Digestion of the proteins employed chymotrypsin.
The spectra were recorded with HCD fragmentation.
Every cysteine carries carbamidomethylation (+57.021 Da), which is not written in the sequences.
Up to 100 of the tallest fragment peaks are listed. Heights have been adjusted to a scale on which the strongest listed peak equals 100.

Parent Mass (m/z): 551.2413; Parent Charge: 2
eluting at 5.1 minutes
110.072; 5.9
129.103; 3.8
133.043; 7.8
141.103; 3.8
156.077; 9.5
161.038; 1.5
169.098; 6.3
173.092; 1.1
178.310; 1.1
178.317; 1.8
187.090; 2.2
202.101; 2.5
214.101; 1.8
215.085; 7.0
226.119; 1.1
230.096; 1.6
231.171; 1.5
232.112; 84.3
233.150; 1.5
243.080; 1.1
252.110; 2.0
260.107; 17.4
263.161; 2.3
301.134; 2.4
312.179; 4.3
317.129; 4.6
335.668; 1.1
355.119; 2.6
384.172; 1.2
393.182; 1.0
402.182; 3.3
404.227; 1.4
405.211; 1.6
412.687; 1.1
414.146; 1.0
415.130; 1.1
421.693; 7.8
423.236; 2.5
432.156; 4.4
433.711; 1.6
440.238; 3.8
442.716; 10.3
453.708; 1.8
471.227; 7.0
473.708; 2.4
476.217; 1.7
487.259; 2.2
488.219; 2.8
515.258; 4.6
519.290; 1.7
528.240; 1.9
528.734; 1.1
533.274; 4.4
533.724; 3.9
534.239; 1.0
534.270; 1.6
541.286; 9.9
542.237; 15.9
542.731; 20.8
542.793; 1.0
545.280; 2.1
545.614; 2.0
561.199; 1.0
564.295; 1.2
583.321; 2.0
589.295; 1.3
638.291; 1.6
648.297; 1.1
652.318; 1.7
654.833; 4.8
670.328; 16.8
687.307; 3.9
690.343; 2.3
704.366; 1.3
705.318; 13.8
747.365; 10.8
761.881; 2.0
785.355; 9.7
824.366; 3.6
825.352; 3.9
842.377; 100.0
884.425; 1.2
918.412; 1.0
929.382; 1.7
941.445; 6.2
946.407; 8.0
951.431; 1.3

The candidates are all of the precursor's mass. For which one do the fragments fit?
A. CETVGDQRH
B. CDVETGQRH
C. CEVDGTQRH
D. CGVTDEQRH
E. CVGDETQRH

Option E. Matching b and y ions: 7 for A, 7 for B, 9 for C, 12 for D and 18 for E.

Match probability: 0.99
Peak labels: 156.077 -> y1; 312.179 -> y2; 440.238 -> y3; 541.286 -> y4; 670.328 -> y5; 335.668 -> y5(2+); 785.355 -> y6; 393.182 -> y6(2+); 842.377 -> y7; 421.693 -> y7(2+); 941.445 -> y8; 471.227 -> y8(2+); 260.107 -> b2; 317.129 -> b3; 432.156 -> b4; 561.199 -> b5; 946.407 -> b8; 473.708 -> b8(2+); 652.318 -> y5-18; 824.366 -> y7-18; 825.352 -> y7-17; 412.687 -> y7-18(2+); 414.146 -> b4-18; 929.382 -> b8-17; 133.043 -> a1; 232.112 -> a2; 918.412 -> a8; 542.237 -> parent-18(2+); 542.731 -> parent-17(2+); 515.258 -> ETQR internal; 110.072 -> imm. H